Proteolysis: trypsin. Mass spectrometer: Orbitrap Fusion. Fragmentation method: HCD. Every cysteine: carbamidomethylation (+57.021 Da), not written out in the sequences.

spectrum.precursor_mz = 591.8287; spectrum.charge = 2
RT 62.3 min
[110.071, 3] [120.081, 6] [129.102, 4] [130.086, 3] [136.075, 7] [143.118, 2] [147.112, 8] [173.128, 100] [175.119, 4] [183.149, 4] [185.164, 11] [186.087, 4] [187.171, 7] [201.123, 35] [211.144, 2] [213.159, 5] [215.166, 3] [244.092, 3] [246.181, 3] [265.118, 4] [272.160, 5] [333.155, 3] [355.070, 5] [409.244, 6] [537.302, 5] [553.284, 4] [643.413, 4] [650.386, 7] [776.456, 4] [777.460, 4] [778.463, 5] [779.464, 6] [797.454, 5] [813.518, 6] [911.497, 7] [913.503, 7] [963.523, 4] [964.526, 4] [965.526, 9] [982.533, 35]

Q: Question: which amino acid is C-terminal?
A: K, lysine.

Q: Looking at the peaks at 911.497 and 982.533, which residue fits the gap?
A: For a gap of 71.036, the match is alanine (A), with residue mass 71.037.

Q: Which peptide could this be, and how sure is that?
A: TVANFLQYVK - 0.99

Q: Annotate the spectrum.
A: 120.081: Imm-F, 129.102: y1-H2O, 130.086: y1-NH3, 136.075: Imm-Y, 147.112: y1, 173.128: a2, 186.087: internal AN, 201.123: b2, 246.181: y2, 272.160: b3, 333.155: internal ANF, 409.244: y3, 537.302: y4, 650.386: y5, 797.454: y6, 911.497: y7, 982.533: y8

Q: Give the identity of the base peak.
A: mz=173.128; ion=a2; description=the first 2 residues (TV), charge 1+, minus CO